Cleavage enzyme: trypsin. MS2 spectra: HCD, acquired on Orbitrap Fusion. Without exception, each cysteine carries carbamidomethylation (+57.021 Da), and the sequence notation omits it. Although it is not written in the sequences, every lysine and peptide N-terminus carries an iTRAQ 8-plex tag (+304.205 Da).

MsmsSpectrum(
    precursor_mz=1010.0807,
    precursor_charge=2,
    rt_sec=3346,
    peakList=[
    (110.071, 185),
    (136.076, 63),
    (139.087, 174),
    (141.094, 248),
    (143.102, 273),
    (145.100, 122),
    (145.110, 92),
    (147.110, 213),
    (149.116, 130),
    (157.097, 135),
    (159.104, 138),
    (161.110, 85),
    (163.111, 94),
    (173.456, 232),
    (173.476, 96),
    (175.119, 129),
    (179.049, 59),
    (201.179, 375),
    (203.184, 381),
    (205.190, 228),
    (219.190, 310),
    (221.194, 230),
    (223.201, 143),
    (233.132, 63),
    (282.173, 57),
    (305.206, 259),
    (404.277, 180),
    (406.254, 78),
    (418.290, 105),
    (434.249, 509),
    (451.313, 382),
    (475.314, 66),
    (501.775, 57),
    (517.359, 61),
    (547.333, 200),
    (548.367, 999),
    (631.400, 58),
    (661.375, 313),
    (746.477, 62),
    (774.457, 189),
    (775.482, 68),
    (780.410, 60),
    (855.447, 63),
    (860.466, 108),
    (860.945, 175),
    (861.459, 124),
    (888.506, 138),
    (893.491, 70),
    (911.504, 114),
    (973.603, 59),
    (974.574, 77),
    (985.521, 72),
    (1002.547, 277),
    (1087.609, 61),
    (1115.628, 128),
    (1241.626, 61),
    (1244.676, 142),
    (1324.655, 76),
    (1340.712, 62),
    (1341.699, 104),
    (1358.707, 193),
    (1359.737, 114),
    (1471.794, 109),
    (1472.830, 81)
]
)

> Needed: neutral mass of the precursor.
The neutral mass is 2018.147 Da, from (m/z − 1.00728) × 2.

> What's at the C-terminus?
The residue is lysine (K).

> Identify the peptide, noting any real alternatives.
ELNLNNIENIPK
Reliability: secure

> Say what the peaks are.
a_1: 406.254
b_1: 434.249
y_1: 451.313
b_2: 547.333
y_2: 548.367
b_3: 661.375
b_4: 774.457
y_4: 775.482
b_5: 888.506
b_6-NH3: 985.521
b_6: 1002.547
b_7: 1115.628
b_8: 1244.676
b_9-H2O: 1340.712
b_9-NH3: 1341.699
b_9: 1358.707
b_10: 1471.794
y_10: 1472.830

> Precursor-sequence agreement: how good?
The computed m/z is 1010.0884; the error is therefore -7.6 ppm.